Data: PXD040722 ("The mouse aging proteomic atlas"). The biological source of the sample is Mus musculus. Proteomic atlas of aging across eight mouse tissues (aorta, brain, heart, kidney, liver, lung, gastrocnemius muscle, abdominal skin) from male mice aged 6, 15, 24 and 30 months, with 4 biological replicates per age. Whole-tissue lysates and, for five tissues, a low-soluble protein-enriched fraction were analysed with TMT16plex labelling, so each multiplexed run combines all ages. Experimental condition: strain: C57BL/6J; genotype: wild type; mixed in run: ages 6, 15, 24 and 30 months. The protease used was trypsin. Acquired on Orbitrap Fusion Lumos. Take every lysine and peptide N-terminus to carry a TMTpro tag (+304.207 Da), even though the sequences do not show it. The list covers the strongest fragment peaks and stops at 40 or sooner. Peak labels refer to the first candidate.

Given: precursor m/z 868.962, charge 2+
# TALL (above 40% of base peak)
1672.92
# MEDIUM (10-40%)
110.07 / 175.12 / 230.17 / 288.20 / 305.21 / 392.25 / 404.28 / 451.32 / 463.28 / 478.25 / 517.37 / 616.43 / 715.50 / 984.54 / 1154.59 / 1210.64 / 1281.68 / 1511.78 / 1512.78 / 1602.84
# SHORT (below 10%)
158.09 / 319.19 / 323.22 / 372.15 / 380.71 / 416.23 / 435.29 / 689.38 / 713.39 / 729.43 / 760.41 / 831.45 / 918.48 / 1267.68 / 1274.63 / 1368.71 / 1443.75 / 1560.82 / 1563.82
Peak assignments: y1 +R 175.12, y2 +L 288.20, y12 1274.63, b1 +S 392.25, b2 +A 463.28, b4 +PE 689.38, b5 +A 760.41, b6 +A 831.45, b7 +S 918.48, y1-17 158.09, y10-64 984.54, y12-64 1210.64, y13-64 1281.68, a2 435.29, cleaved tag 305.21
Peptide candidates:
* SAPEAASM[Oxidation]LAAELR [0.99]
Formula: C67[13C]7H126N18[15N]2O25S; Cleavages seen: 8 of 13; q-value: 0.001; Neutral mass: 1735.909 Da; Order taken from the database: P3-E4, M8-E12